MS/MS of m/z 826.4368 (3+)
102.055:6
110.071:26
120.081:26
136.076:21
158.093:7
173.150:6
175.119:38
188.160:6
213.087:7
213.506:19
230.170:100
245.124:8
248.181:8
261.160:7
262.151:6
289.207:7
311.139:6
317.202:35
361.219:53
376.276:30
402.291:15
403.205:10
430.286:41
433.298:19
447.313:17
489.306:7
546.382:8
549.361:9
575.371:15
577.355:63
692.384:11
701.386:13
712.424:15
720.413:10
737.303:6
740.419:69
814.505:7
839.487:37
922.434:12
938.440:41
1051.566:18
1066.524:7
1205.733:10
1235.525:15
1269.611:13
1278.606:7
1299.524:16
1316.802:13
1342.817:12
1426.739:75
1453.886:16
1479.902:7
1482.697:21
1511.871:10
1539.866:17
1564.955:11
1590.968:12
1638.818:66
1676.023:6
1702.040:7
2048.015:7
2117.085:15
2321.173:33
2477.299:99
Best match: (+229.16)-SIFYVPDMK(+229.16)PSMFDVSR
How sure: high
Modified residues: a TMT 6/10/11-plex tag on the N-terminus and a TMT 6/10/11-plex tag on K9
Explained intensity: 69%
Bond coverage: 10 of 16
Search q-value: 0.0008
Protein match: Heat shock protein 75 kDa, mitochondrial (TRAP1, Q12931)
Location: 341-357
Protein's organism: Homo sapiens
Annotated peaks:
F immonium: 120.081
Y immonium: 136.076
y1-NH3: 158.093
y1: 175.119
internal-PD: 213.087
tag ion: 230.170
y2-NH3: 245.124
internal-IF: 261.160
y2: 262.151
a1: 289.207
internal-FY: 311.139
b1: 317.202
y3: 361.219
a2: 402.291
b2: 430.286
internal-MK(+229.16): 489.306
a3: 549.361
b3: 577.355
internal-PDMK(+229.16): 701.386
a4: 712.424
b4: 740.419
b5: 839.487
y8: 938.440
b7: 1051.566
y10: 1426.739
a9: 1511.871
b9: 1539.866
y12: 1638.818
y15: 2048.015
b14: 2117.085
prec: 2477.299

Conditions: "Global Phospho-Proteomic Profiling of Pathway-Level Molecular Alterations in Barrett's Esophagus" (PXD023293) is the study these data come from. This one is from Homo sapiens. Conditions of this sample: material: esophageal biopsy; multiplexed: Barrett's esophagus, paired adjacent normal and non-Barrett's control biopsies. Proteolysis was carried out with trypsin. Instrument of acquisition: Q Exactive HF-X. These are deconvoluted peaks, so an ion of higher charge, the precursor included, can appear at its 1+ m/z.